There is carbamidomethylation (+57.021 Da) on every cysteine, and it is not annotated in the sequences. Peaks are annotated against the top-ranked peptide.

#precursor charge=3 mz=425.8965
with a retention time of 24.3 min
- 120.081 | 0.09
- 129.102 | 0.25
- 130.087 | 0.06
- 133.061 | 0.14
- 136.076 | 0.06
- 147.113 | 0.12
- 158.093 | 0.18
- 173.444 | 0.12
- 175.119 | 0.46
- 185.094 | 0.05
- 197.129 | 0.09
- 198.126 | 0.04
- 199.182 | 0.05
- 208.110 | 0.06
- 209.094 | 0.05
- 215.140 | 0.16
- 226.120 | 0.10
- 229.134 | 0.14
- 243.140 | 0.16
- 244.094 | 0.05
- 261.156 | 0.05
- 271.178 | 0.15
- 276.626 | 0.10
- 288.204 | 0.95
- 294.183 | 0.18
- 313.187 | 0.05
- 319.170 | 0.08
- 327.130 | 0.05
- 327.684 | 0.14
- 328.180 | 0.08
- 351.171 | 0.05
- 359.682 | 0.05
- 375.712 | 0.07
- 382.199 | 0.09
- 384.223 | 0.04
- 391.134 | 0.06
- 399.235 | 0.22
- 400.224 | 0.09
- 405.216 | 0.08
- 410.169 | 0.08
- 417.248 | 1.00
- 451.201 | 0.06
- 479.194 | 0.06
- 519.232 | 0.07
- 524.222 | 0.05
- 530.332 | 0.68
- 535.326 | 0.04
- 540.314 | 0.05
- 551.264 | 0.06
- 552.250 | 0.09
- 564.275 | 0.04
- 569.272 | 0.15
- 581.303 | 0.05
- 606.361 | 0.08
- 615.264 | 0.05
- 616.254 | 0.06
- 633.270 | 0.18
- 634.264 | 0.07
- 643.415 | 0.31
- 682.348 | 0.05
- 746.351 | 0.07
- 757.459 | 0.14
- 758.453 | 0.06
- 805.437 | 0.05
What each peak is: 417.248: y3; 288.204: y2; 530.332: y4; 175.119: y1; 643.415: y5; 399.235: y3-H2O; 158.093: y1-NH3; 633.270: b5; 569.272: b5-CH4SO; 271.178: y2-NH3; 757.459: y6; 400.224: y3-NH3; 746.351: b6; 391.134: b3; 244.094: EN internal; 327.130: b3-CH4SO; 615.264: b5-H2O
Best hit: M[Oxidation]ENKNLLEIR (0.99)
PTMs: oxidation on M1; Elemental formula: C53H94N16O18S; Calculated mass: 1274.6653 Da; Protein match: ABC transporter, ATP-binding protein (oppD2, D5RBV0); Protein positions: 1-10; Protein's organism: Fusobacterium nucleatum

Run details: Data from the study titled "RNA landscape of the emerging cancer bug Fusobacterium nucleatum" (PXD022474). Species: Fusobacterium nucleatum subsp. nucleatum ATCC 23726. Experimental condition: strain: ATCC 23726. Digestion: trypsin. MS/MS on Orbitrap Fusion, fragmentation by HCD.